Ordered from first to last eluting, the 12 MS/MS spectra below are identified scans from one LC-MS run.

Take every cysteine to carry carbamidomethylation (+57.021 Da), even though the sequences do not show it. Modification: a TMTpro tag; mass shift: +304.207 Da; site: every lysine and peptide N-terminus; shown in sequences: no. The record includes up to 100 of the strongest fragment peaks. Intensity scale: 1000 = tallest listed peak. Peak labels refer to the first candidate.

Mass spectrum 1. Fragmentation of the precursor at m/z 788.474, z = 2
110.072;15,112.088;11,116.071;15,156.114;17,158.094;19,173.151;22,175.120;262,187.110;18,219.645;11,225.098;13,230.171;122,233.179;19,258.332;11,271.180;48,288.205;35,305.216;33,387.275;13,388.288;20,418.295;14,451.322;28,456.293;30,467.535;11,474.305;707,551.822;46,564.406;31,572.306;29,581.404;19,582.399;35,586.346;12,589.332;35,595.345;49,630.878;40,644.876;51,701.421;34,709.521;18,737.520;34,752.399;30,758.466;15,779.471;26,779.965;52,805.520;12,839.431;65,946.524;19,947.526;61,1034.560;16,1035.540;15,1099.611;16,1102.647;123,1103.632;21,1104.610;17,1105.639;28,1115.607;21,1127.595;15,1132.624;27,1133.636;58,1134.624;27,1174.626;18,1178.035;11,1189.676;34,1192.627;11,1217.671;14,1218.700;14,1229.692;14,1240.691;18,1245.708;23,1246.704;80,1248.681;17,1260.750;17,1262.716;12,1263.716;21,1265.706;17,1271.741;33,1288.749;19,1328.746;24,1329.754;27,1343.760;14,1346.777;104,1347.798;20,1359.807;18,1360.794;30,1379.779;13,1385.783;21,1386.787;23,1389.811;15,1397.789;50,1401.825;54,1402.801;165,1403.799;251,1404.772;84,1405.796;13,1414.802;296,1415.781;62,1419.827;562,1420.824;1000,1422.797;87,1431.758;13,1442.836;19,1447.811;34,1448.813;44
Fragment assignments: 112.088 (R-NH3 immonium), 158.094 (y1-NH3+), 175.120 (y1+), 271.180 (y2-NH3+), 288.205 (y2+), 305.216 (tag ion), 387.275 (y3+), 456.293 (y4-H2O+), 474.305 (y4+), 551.822 (b4++), 572.306 (y5-NH3+), 589.332 (y5+), 595.345 (b5++), 644.876 (b6++), 701.421 (b7++), 709.521 (a1+), 737.520 (b1+), 752.399 (y6+), 779.471 (prec-H2O++), 779.965 (prec-NH3++), 839.431 (y7+), 1102.647 (b4+), 1189.676 (b5+), 1260.750 (a6+), 1288.749 (b6+), 1401.825 (b7+)
Potential peptides:
1) KSYDSVIR (0.99)
Theoretical neutral mass: 1574.9277 Da; Cleavages seen: 7 of 7

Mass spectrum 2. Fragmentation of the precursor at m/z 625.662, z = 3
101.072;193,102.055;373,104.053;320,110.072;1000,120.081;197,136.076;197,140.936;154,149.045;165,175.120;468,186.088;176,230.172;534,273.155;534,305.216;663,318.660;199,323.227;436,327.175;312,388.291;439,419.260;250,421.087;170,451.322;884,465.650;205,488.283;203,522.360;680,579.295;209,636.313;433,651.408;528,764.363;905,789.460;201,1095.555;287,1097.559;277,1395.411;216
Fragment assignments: 101.072 (Q immonium), 102.055 (E immonium), 104.053 (M immonium), 305.216 (tag ion), 419.260 (b1+), 451.322 (y1+), 522.360 (y2+), 579.295 (b2+), 636.313 (b3+), 651.408 (y3+), 764.363 (b4+)
Potential peptides:
1) NCGQMSEIEAK (0.99)
Theoretical neutral mass: 1873.9523 Da; Cleavages seen: 7 of 10

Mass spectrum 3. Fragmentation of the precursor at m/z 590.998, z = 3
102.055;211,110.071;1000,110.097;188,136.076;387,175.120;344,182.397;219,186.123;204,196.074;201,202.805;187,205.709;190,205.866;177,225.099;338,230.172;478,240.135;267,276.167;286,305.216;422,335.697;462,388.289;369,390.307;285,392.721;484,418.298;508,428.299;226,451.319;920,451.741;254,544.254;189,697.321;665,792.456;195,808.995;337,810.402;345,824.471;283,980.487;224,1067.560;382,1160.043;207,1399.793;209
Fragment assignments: 102.055 (E immonium), 110.071 (H immonium), 136.076 (Y immonium), 305.216 (tag ion), 335.697 (b3++), 390.307 (a1+), 392.721 (b4++), 418.298 (b1+), 451.319 (y1+), 824.471 (y4+)
Potential peptides:
1) LHDNYELMK (0.95)
Theoretical neutral mass: 1769.9631 Da; Cleavages seen: 5 of 8

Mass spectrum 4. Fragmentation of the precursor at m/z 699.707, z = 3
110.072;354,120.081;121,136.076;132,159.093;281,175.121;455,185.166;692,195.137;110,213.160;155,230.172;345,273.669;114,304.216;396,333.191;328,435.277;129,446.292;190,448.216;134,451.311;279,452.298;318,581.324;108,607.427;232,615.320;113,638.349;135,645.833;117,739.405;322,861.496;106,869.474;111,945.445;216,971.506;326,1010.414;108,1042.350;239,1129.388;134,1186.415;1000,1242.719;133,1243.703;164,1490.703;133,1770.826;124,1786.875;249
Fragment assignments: 120.081 (F immonium), 136.076 (Y immonium), 159.093 (W immonium), 175.121 (y1+), 304.216 (y2++), 581.324 (b2+), 607.427 (y2+), 638.349 (b3+), 739.405 (b4+), 1490.703 (b10+)
Potential peptides:
1) FEGTWETGYDKR (0.90)
Theoretical neutral mass: 2096.0824 Da; Cleavages seen: 5 of 11

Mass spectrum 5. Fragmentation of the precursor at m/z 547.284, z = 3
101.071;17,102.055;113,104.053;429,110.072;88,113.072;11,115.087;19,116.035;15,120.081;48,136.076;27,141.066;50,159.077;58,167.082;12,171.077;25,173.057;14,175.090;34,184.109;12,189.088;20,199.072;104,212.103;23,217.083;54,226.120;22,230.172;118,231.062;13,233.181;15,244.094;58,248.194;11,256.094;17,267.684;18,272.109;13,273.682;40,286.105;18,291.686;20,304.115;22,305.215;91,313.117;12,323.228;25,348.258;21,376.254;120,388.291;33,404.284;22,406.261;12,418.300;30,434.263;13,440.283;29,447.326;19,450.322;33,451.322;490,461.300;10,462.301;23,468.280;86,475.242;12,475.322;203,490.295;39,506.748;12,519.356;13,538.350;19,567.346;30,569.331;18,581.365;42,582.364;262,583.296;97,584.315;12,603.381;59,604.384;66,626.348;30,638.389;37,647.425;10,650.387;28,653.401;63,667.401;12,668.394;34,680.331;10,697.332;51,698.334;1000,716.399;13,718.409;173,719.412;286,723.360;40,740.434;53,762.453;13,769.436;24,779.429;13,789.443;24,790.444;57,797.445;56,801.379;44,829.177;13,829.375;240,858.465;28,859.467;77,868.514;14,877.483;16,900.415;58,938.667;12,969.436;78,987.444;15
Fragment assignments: 104.053 (M immonium), 136.076 (Y immonium), 141.066 (int. AS-H2O), 159.077 (int. AS), 231.062 (int. DD), 291.686 (y2++), 305.215 (tag ion), 440.283 (a1+), 451.322 (y1+), 468.280 (b1+), 582.364 (y2+), 653.401 (y3+), 680.331 (b3-H2O+), 698.334 (b3+), 740.434 (y4+), 801.379 (a4+), 829.375 (b4+), 900.415 (b5+), 969.436 (b6-H2O+), 987.444 (b6+)
Potential peptides:
1) YDDMASAMK (0.99)
Theoretical neutral mass: 1638.8243 Da; Cleavages seen: 7 of 8

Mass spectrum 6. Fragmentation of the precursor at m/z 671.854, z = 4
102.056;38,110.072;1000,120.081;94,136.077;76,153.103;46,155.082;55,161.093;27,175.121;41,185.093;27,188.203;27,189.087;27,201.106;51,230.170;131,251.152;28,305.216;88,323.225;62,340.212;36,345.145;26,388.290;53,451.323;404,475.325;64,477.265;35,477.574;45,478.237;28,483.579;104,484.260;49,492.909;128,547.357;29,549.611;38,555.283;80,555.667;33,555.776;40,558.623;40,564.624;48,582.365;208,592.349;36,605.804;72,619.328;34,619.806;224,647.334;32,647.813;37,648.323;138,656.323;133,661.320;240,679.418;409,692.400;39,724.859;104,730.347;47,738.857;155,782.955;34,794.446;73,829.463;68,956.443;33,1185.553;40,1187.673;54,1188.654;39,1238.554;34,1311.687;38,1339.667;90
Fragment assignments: 102.056 (E immonium), 110.072 (H immonium), 120.081 (F immonium), 161.093 (int. TS-CO), 189.087 (int. TS), 251.152 (int. HL), 305.216 (tag ion), 340.212 (y3++), 451.323 (y1+), 477.265 (b2+), 492.909 (b10+++), 555.283 (b7++), 582.365 (y2+), 619.806 (b8++), 661.320 (b9-H2O++), 679.418 (y3+), 730.347 (b10-NH3++), 738.857 (b10++), 794.446 (y4+)
Potential peptides:
1) GDREAFEETHLTSLDPMK (0.99)
Theoretical neutral mass: 2683.3773 Da; Cleavages seen: 8 of 17

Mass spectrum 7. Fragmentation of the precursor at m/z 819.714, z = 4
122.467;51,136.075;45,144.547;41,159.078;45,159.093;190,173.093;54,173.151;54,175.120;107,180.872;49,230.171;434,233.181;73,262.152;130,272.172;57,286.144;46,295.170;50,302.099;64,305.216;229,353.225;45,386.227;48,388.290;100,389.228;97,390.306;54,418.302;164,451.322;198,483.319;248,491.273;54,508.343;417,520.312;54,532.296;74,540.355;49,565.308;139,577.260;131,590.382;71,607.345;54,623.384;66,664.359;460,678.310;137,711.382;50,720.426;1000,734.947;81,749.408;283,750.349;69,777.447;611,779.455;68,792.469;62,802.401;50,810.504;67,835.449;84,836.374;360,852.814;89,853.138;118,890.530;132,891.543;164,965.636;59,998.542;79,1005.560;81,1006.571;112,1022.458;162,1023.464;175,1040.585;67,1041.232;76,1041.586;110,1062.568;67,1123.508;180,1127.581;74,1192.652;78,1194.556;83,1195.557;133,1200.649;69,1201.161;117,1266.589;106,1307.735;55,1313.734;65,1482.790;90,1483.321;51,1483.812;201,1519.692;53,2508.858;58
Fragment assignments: 136.075 (Y immonium), 305.216 (tag ion), 390.306 (a1+), 418.302 (b1+), 451.322 (y1+), 483.319 (b3++), 508.343 (y2+), 590.382 (b5++), 720.426 (y4+), 835.449 (y5+), 852.814 (b14+++), 965.636 (b3+)
Potential peptides:
1) LKDLTSSDTFKEYDPDGK (0.90)
Theoretical neutral mass: 3274.8079 Da; Cleavages seen: 7 of 17
Probably co-isolated: SQSGILDGEAATWSATGEESR (3+), giving 175.120 (y1+), 262.152 (y2+), 577.260 (y5+), 607.345 (b3+), 664.359 (b4+), 678.310 (y6+), 777.447 (b5+), 836.374 (y8+), 890.530 (b6+), 1005.560 (b7+), 1022.458 (y9+), 1123.508 (y10+)

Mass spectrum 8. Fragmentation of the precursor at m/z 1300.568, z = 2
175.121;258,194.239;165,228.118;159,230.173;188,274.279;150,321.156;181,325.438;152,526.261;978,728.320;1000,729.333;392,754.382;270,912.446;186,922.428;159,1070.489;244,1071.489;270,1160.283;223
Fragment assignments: 175.121 (y1+), 321.156 (y2-NH3+), 754.382 (b5+), 1070.489 (y9+), 1071.489 (y9+ isotope)
Potential peptides:
1) SGMSSWWSSDDNLDSDSTYR (0.90)
Theoretical neutral mass: 2599.1094 Da; Cleavages seen: 3 of 19

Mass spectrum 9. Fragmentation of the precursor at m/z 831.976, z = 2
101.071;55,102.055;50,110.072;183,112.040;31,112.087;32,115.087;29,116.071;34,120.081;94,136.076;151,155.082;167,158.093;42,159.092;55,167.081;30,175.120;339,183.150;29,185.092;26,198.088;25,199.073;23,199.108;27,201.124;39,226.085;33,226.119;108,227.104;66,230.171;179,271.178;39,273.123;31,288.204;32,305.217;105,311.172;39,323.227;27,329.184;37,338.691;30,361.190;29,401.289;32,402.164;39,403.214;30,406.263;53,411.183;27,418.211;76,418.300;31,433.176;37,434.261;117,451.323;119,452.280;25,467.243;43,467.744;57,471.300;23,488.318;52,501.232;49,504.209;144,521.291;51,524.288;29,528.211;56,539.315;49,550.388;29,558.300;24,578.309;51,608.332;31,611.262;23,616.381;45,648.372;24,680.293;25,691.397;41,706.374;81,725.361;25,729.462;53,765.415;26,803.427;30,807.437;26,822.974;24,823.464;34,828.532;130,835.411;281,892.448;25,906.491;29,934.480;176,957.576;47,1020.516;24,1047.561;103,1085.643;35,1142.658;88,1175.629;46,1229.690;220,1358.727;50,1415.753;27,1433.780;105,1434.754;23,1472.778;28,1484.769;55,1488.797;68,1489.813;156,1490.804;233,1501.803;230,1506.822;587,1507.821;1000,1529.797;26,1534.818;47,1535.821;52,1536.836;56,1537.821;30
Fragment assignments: 101.071 (Q immonium), 102.055 (E immonium), 112.087 (R-NH3 immonium), 158.093 (y1-NH3+), 175.120 (y1+), 271.178 (y2-NH3+), 273.123 (int. SGQ), 288.204 (y2+), 305.217 (tag ion), 311.172 (int. LQS-H2O), 329.184 (int. LQS), 401.289 (y3+), 402.164 (int. SGQE), 406.263 (a1+), 434.261 (b1+), 471.300 (y4-NH3+), 488.318 (y4+), 521.291 (b2+), 578.309 (b3+), 616.381 (y5+), 706.374 (b4+), 729.462 (y6+), 822.974 (prec-H2O++), 823.464 (prec-NH3++), 828.532 (y7+), 835.411 (b5+), 906.491 (a6+), 934.480 (b6+), 957.576 (y8+), 1047.561 (b7+), 1085.643 (y9+), 1142.658 (y10+), 1175.629 (b8+), 1229.690 (y11+), 1358.727 (b10-NH3+)
Potential peptides:
1) ESGQEVLQSLIR (0.99)
Theoretical neutral mass: 1661.9273 Da; Cleavages seen: 11 of 11

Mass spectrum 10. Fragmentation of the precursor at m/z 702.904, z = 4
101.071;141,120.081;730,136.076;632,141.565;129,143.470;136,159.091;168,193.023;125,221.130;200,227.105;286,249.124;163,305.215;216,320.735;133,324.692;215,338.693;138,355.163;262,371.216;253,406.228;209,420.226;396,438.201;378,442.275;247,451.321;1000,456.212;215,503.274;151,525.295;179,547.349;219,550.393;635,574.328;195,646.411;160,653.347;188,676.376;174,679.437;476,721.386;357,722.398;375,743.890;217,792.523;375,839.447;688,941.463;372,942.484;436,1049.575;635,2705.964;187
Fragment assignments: 101.071 (Q immonium), 120.081 (F immonium), 136.076 (Y immonium), 227.105 (int. PE), 305.215 (tag ion), 338.693 (b3++), 355.163 (int. PEQ), 420.226 (b4++), 442.275 (b1+), 451.321 (y1+), 456.212 (int. PEQT), 525.295 (b6++), 550.393 (y2+), 676.376 (b3+), 679.437 (y3+), 743.890 (b10-H2O++), 792.523 (y4+), 839.447 (b4+), 1049.575 (b6+)
Potential peptides:
1) HSFYPIPEQTLQATVLEVK (0.90)
Theoretical neutral mass: 2807.5719 Da; Cleavages seen: 8 of 18

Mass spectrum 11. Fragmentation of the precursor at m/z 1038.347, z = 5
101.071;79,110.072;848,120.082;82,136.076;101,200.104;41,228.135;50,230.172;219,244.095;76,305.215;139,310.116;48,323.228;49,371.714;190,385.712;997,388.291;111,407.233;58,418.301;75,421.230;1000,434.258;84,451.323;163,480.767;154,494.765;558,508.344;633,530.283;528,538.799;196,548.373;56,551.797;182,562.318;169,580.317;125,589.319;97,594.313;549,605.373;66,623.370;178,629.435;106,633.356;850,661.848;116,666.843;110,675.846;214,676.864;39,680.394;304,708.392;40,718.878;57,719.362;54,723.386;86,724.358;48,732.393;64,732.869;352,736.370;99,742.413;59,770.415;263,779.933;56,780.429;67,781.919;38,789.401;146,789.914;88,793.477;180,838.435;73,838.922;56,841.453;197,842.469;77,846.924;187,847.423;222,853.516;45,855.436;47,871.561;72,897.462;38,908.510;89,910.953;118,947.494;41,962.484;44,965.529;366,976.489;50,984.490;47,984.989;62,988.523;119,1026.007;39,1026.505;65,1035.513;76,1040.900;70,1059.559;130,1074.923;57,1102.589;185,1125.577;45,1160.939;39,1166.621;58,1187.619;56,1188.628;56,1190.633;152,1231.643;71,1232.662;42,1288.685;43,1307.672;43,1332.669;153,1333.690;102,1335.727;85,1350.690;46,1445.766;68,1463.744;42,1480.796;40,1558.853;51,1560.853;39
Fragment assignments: 101.071 (Q immonium), 110.072 (H immonium), 120.082 (F immonium), 136.076 (Y immonium), 200.104 (int. AQ), 228.135 (int. NL), 244.095 (int. DQ), 305.215 (tag ion), 310.116 (int. HGD), 385.712 (b5++), 421.230 (b6++), 434.258 (b1+), 451.323 (y1+), 494.765 (b7++), 508.344 (y2+), 530.283 (b8++), 562.318 (b3+), 594.313 (b9++), 629.435 (int. PVK), 633.356 (b4+), 666.843 (b10-H2O++), 675.846 (b10++), 724.358 (b11-NH3++), 732.869 (b11++), 770.415 (b5+), 841.453 (b6+), 846.924 (b13++), 847.423 (b13++ isotope), 871.561 (int. PVKIE), 910.953 (b14++), 984.490 (b15++), 984.989 (b15++ isotope), 988.523 (b7+), 1026.007 (b16-H2O++), 1026.505 (b16-NH3++), 1059.559 (b8+), 1187.619 (b9+), 1188.628 (b9+ isotope), 1332.669 (b10-H2O+), 1350.690 (b10+)
Potential peptides:
1) EGAAHAFAQYNLDQFTPVKIEGYEDQVLITEHGDLGNGK (0.90)
Theoretical neutral mass: 5186.6771 Da; Cleavages seen: 15 of 38

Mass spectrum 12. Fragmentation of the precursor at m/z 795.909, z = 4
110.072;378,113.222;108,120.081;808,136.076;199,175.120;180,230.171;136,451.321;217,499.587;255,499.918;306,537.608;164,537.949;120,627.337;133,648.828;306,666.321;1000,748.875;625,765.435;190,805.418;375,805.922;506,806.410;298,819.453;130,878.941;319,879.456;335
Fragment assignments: 110.072 (H immonium), 120.081 (F immonium), 136.076 (Y immonium), 175.120 (y1+), 499.587 (b10+++), 499.918 (b10+++ isotope), 648.828 (b8++), 666.321 (y6+), 748.875 (b10++), 805.418 (b11++), 805.922 (b11++ isotope), 878.941 (b12++)
Potential peptides:
1) MWISHAEHAELFLVFANVDPSSGYR (0.90)
Theoretical neutral mass: 3179.5823 Da; Cleavages seen: 6 of 24

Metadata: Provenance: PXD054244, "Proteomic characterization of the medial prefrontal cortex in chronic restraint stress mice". The sample was obtained from Mus musculus. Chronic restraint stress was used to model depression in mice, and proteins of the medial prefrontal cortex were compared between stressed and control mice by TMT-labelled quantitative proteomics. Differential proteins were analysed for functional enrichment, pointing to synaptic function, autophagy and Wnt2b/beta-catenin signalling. The sample: material: medial prefrontal cortex. The enzyme used for digestion was trypsin. The instrument used was Orbitrap Fusion Lumos.